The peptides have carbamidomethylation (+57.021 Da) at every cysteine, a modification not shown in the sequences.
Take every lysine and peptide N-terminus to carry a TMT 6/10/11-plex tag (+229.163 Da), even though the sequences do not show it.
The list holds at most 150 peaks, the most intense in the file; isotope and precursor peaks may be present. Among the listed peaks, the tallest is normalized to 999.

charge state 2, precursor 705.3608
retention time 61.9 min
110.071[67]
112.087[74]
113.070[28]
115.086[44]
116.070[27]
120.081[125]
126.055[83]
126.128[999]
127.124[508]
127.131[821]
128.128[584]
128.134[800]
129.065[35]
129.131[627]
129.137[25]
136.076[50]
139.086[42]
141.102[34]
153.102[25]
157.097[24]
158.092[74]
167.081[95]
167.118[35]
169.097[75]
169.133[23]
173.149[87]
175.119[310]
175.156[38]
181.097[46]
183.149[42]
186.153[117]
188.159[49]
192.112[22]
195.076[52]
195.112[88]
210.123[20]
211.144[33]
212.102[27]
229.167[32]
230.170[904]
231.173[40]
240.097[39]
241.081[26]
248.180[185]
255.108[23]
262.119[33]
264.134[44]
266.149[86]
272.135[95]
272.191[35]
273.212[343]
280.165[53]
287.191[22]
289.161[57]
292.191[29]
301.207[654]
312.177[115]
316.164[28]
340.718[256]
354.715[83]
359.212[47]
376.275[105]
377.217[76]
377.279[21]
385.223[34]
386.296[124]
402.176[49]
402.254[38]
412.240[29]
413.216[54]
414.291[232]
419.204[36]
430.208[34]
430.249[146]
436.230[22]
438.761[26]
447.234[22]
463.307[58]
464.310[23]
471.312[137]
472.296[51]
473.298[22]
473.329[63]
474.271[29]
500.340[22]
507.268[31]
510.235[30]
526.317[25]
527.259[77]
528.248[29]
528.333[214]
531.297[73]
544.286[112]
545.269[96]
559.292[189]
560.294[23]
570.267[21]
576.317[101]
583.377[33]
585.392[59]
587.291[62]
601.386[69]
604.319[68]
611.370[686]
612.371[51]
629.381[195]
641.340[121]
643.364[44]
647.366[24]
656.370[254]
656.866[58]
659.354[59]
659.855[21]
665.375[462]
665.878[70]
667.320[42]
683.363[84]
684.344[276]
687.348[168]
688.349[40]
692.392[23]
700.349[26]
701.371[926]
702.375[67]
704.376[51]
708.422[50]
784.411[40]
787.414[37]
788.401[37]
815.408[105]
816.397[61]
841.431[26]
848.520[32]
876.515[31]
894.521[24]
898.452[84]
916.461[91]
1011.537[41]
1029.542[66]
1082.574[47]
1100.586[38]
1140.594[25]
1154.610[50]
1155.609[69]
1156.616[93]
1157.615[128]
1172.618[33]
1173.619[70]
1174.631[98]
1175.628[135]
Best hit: AIGGT[+79.9663]PPAFNR
Reliability: 0.99
Alternatives: nothing close
Formula: C57[13C]4H98N16[15N]O19P
Calculated mass: 1408.7067 Da
Mass error: +0.2 ppm
Share of listed intensity explained: 64%
Cleavages seen: 10 of 10
Protein: Non-POU domain-containing octamer-binding protein (NONO, Q15233)
Residues: 446-456
Protein's organism: Homo sapiens
Observed mass: 1408.707 Da
Peptide ends: one end was not made by the enzyme
Fragment matches: 112.087 = imm R-NH3, 120.081 = imm F, 126.128 = reporter ion, 127.124 = reporter ion, 127.131 = reporter ion, 128.128 = reporter ion, 128.134 = reporter ion, 129.131 = reporter ion, 129.137 = reporter ion, 141.102 = internal PA-CO, 158.092 = y1-NH3, 167.118 = internal PP-CO, 169.097 = internal PA, 175.119 = y1, 195.112 = internal PP, 230.170 = intact tag, 231.173 = intact tag M+1, 262.119 = internal FN, 266.149 = internal PPA, 272.135 = y2-NH3, 273.212 = a1, 289.161 = y2, 301.207 = b1, 316.164 = internal PAF, 386.296 = a2, 413.216 = internal PPAF, 414.291 = b2, 419.204 = y3-NH3, 430.208 = internal PAFN, 436.230 = y3, 471.312 = b3, 500.340 = a4, 507.268 = y4, 527.259 = internal PPAFN, 528.333 = b4, 587.291 = y5-NH3, 604.319 = y5, 611.370 = b5-H3PO4, 612.371 = b5-H3PO4 M+1, 656.370 = parent-H3PO4^2, 656.866 = parent-H3PO4^2 M+1, 684.344 = y6-NH3, 701.371 = y6, 702.375 = y6 M+1, 708.422 = b6-H3PO4, 784.411 = y7-H3PO4, 841.431 = y8-H3PO4, 876.515 = b8-H3PO4, 898.452 = y9-H3PO4, 1011.537 = y10-H3PO4

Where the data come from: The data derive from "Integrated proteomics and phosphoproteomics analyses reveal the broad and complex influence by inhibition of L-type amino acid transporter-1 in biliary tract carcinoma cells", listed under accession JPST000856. Organism: Homo sapiens. Sample conditions: strain: HuCCT1; material: biliary tract cancer cells; extract: IMAC phosphopeptide enrichment. Proteins were digested with trypsin. Recorded on Q Exactive.